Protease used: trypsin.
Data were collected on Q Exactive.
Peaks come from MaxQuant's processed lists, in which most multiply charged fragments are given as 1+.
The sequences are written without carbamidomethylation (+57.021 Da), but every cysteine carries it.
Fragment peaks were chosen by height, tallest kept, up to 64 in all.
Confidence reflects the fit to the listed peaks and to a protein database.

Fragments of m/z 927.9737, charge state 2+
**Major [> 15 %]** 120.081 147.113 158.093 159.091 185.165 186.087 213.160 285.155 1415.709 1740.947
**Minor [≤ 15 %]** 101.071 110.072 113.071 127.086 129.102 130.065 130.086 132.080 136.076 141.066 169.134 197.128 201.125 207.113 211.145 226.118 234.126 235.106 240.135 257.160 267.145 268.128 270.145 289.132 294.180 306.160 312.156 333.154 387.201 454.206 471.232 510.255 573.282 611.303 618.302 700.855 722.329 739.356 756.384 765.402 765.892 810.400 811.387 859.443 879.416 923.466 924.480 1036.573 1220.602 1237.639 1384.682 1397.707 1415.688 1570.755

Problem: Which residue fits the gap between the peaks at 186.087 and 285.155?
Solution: Observed difference: 99.068. Matching residue: valine (V). Residue mass: 99.068.

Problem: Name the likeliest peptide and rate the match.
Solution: NAVWFGGSLLAQTSEFK
Estimated probability: 99%
Also possible: none in contention

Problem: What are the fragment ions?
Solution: 101.071 (imm(Q)), 120.081 (imm(F)), 129.102 (y1-H2O), 130.086 (y1-NH3), 147.113 (y1), 158.093 (a2), 159.091 (imm(W)), 186.087 (b2), 201.125 (SL internal), 257.160 (a3), 267.145 (b3-H2O), 268.128 (b3-NH3), 285.155 (b3), 294.180 (y2), 454.206 (b4-NH3), 471.232 (b4), 510.255 (y4), 611.303 (y5), 618.302 (b5), 722.329 (y6-NH3), 739.356 (y6), 810.400 (y7), 1036.573 (y9), 1220.602 (y12-NH3), 1237.639 (y12), 1415.688 (b14-NH3)

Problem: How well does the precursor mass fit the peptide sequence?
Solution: +0.9 ppm, based on a calculated m/z of 927.9729.

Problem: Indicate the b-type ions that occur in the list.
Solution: b2, b3, b4 and b5.

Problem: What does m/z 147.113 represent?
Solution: The annotation at m/z 147.113 is y1, which stands for the last residue (K), charge 1+.

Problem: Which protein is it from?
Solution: Actin-related protein 3 (DASC09_028270, A0AAV5QL51, Saccharomycopsis crataegensis), residues 388 to 404.